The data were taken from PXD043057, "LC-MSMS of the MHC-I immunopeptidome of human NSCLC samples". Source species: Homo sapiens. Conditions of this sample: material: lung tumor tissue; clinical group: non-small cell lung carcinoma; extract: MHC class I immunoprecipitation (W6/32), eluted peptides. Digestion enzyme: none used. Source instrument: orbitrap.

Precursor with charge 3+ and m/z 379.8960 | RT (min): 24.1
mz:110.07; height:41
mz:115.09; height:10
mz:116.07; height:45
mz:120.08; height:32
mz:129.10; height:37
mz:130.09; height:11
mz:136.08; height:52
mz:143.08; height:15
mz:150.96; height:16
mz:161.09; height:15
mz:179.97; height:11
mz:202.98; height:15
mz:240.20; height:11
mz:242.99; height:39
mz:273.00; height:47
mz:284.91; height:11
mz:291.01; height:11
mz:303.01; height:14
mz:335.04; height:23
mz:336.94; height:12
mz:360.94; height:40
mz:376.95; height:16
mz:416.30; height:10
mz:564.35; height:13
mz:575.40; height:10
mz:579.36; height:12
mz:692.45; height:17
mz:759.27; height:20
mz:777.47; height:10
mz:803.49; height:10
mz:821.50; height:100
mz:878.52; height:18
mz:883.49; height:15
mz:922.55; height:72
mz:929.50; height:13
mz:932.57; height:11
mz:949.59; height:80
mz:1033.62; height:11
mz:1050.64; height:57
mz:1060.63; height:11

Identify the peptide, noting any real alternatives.
STTRLYLRK
Reliability: confident

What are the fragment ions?
y7 949.59, y8 1050.64, immonium Y 136.08, y1-H2O 129.10, y5 692.45, a2 161.09, y4 579.36, y8-NH3 1033.62, y1-NH3 130.09, y7-NH3 932.57, y3 416.30

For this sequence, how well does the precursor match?
Theoretical m/z = 379.8961, thus error = -0.4 ppm.

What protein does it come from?
DNA repair protein RAD51 homolog 1 (RAD51, Q06609), residues 296 to 304.